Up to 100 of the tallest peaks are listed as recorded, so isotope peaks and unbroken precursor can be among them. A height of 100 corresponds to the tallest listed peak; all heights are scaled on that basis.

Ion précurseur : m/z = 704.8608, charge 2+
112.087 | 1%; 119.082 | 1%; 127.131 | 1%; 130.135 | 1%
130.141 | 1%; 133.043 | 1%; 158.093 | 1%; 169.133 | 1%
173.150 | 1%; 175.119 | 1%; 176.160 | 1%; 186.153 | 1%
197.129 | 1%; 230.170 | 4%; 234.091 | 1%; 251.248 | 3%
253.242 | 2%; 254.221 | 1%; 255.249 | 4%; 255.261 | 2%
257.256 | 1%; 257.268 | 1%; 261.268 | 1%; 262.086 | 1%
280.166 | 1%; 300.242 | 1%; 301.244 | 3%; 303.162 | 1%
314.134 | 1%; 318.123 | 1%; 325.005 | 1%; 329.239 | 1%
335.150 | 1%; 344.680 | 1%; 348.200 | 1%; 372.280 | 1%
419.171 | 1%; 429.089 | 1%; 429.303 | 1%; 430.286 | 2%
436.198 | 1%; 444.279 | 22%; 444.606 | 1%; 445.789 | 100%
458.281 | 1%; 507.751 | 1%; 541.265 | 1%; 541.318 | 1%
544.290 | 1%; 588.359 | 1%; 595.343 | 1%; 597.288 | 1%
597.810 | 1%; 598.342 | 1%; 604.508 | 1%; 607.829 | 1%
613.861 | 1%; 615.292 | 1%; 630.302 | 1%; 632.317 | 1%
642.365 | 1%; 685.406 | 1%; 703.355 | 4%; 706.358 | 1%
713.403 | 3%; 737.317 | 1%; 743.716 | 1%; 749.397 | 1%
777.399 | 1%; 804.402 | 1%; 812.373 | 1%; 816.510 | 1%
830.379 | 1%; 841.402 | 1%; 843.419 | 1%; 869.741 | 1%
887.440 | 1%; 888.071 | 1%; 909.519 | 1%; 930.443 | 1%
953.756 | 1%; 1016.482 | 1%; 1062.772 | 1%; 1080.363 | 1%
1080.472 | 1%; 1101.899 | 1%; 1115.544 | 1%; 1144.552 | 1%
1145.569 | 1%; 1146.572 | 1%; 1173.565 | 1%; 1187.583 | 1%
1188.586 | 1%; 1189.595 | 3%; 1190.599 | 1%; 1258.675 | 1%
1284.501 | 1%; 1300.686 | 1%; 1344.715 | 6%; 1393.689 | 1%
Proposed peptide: (+229.16)-VEM(+15.99)TAPVTC(+57.02)R
ID confidence: 0.90
Elemental formula: C55[13C]4H102N15[15N]O19S2; Error: +1.2 ppm; Intensity explained: 14%; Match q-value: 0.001; Source protein: Heme binding protein 2 (A0A3Q2G4X8); Taxon: Cyprinodon variegatus; Precursor neutral mass: 1407.707 Da
Assigned peaks: 230.170 intact tag; 301.244 a1; 713.403 b5-CH4SO; 430.286 a2; 1016.482 y9-CH4SO; 175.119 y1; 329.239 b1; 804.402 y7; 458.281 b2; 642.365 b4-CH4SO; 318.123 y2-NH3; 887.440 y8-CH4SO; 615.292 y5-NH3; 632.317 y5; 127.131 tag reporter; 130.141 tag reporter; 419.171 y3-NH3; 130.135 tag reporter; 777.399 b5; 541.318 b3-CH4SO; 436.198 y3; 335.150 y2; 158.093 y1-NH3; 909.519 b7-CH4SO; 133.043 imm(C(cam)); 1080.472 y9; 112.087 imm(R-NH3)

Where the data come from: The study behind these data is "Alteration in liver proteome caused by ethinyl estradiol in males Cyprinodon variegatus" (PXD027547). The sample material stems from Cyprinodon variegatus. Sample conditions: run type: fraction series; material: liver; sex: male; TMT mix: 5 ethinyl estradiol 100 ng/L pools and 5 solvent control (DMSO) pools; time: 7 days exposure. Protein digestion was performed with trypsin. Analysis was carried out on LTQ Orbitrap Elite.